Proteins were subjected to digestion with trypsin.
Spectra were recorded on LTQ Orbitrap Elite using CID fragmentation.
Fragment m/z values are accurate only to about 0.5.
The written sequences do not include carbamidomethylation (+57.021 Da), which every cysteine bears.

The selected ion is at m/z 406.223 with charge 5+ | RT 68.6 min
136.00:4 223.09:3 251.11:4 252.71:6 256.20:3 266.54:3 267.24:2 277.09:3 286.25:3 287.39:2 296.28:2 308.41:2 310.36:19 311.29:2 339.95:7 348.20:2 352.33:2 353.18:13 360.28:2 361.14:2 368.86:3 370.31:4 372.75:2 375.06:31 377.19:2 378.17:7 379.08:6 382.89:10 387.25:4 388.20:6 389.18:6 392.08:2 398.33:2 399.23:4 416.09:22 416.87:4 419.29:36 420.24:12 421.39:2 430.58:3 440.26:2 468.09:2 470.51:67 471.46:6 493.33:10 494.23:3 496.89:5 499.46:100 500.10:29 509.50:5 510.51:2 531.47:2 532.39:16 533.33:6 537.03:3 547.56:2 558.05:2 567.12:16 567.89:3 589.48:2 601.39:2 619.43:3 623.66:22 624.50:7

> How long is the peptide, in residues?
Peptide length = 16 residues.

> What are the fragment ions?
136.00 [immonium Y], 256.20 [b2], 310.36 [b5²⁺], 416.09 [y10³⁺ or y6²⁺], 419.29 [b3], 420.24 [b3 iso1], 470.51 [y11³⁺], 499.46 [y12³⁺], 532.39 [b4], 533.33 [b4 iso1], 567.12 [y9²⁺], 619.43 [b5], 623.66 [y10²⁺]

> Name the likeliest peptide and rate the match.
{"RVYISYLDSVHFFRPK": "secure, 99%"}

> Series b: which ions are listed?
b2, b3, b4 and b5.

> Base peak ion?
At m/z 499.46: y12³⁺, corresponding to the last 12 residues (SYLDSVHFFRPK), charge 3+.

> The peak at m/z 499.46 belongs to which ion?
The signal at m/z 499.46 corresponds to y12³⁺, namely the last 12 residues (SYLDSVHFFRPK), charge 3+.

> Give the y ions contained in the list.
y9, y10, y11 and y12.